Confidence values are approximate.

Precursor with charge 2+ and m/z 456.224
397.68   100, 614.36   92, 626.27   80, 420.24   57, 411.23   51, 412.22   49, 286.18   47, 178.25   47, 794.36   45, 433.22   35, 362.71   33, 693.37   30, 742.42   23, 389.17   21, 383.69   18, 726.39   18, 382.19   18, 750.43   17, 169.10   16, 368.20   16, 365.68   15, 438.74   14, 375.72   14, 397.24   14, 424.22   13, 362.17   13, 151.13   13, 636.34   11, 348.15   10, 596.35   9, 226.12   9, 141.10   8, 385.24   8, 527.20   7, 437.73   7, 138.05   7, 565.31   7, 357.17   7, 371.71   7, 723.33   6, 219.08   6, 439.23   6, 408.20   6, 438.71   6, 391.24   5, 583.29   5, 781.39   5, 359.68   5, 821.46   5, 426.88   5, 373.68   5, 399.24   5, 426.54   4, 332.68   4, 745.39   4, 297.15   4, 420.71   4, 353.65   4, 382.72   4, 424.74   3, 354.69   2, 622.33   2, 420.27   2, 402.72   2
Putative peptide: AM(+15.99)NGHVPAV [0.99]
Calculated mass: 910.4331 Da
Cleavages seen: 6 of 8
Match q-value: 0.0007
Protein: Ankyrin repeat and KH domain-containing protein 1 (ANKHD1, Q8IWZ3)
Taxon: Homo sapiens
Observed mass: 910.433 Da
Ion assignments: b_2 = 219.08 | y_3 = 286.18 | b_7-17^2 = 353.65 | b_7^2 = 362.17 | y_4 = 385.24 | b_8-17^2 = 389.17 | b_8^2 = 397.68 | int(NGHV) = 408.20 | y_8^2 = 420.71 | precursor-64^2 = 424.22 | b_5 = 527.20 | b_6 = 626.27 | y_7 = 693.37 | b_7 = 723.33 | b_8 = 794.36

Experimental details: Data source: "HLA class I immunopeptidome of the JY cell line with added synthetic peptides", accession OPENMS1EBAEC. The sample derives from Homo sapiens. Experimental condition: strain: JY cell line. No protease was added before measurement. Fragmentation: CID.